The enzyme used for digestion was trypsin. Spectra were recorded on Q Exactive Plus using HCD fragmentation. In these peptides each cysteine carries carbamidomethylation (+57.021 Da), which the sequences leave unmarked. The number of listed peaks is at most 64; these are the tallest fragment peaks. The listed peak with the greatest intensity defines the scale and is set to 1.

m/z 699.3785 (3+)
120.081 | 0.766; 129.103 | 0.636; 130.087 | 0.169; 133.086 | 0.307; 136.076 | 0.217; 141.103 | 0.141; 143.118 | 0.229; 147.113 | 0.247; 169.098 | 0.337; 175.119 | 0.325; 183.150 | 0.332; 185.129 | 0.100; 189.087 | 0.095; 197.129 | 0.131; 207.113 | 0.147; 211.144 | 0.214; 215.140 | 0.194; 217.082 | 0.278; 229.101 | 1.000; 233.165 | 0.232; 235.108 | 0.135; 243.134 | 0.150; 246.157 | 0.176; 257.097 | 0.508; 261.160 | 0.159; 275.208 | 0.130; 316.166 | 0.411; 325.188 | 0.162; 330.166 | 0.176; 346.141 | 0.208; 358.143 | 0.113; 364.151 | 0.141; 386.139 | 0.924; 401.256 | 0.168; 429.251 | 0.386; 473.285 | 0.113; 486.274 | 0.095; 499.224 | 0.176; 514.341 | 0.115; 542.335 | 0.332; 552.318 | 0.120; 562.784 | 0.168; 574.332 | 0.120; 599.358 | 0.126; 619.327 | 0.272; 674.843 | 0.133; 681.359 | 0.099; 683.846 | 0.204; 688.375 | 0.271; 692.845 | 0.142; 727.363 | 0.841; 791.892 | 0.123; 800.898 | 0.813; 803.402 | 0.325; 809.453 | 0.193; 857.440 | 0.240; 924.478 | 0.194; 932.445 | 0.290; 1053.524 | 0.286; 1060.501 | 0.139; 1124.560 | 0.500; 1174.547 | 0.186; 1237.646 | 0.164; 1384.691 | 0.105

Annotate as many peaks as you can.
y1 +R (175.12); y2 +A (246.16); y4 +NL (473.29); y5 +T (574.33); y6 +N (688.38); y7 +D (803.40); y8 +E (932.45); y9 +Q (1060.50); y10 +N (1174.55); y12 +PL (1384.69); y12++ (692.85); b5 (486.27); b6 +L (599.36); y12-H2O++ (683.85); a2 (143.12); internal PAF (316.17); internal PLN (325.19); internal LPAF (429.25); internal PAFLL (542.34); Imm-F (120.08)

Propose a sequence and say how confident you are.
GLPAFLLPLNQEDNTNLAR
Conf.: secure, 99%